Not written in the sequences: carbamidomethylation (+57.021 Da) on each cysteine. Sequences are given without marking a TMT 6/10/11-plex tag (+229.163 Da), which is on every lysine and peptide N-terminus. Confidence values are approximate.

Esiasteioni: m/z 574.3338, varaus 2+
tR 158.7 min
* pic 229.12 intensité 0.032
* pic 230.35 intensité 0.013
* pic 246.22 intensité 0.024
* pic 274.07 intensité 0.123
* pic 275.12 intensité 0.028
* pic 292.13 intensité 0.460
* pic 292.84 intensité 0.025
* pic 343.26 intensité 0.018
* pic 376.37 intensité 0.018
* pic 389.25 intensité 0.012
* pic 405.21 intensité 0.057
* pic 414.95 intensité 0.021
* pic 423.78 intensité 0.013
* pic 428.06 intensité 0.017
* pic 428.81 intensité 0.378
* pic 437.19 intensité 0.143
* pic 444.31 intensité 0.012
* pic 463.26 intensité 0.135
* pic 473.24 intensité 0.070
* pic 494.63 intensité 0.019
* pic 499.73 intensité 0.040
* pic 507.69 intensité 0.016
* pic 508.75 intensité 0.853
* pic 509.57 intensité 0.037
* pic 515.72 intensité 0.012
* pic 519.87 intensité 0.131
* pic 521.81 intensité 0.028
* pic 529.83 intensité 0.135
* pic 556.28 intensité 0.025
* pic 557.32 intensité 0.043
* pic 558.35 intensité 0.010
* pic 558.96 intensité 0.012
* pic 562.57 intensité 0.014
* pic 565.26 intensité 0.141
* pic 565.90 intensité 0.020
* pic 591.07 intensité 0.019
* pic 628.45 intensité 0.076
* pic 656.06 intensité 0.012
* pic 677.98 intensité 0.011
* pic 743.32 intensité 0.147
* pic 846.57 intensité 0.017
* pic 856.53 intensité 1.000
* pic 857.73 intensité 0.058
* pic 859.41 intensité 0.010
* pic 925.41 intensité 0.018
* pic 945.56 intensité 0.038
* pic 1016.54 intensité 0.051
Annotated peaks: y_2+ +CL (292.13) | y_3+ +I (405.21) | b_3+ +LTL (557.32) | b_4+ +A (628.45) | b_5+ +D (743.32) | b_6+ +I (856.53) | b_7+ +C (1016.54) | y_2-H2O+ (274.07) | parent-H2O++ (565.26) | b_3+ iso1 (558.35) | b_6+ iso1 (857.73)
Peptide call: LTLADICL
Probability correct: 99%
Lower-ranked matches: n/a
PTMs: only the fixed ones; Monoisotopic mass: 1146.6521 Da; Explained intensity: 47%; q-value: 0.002; Stretches of unproven order: L1-L3

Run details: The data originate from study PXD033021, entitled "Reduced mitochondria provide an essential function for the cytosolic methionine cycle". Species: Paratrimastix pyriformis. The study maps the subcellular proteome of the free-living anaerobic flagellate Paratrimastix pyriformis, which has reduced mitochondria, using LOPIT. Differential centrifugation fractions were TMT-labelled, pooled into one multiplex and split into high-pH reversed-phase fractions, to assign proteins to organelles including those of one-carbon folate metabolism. Cleavage enzyme: trypsin. Mass spectrometer: Orbitrap Fusion. Fragmentation method: CID. Low-resolution MS/MS; allow 0.5 m/z on fragment masses.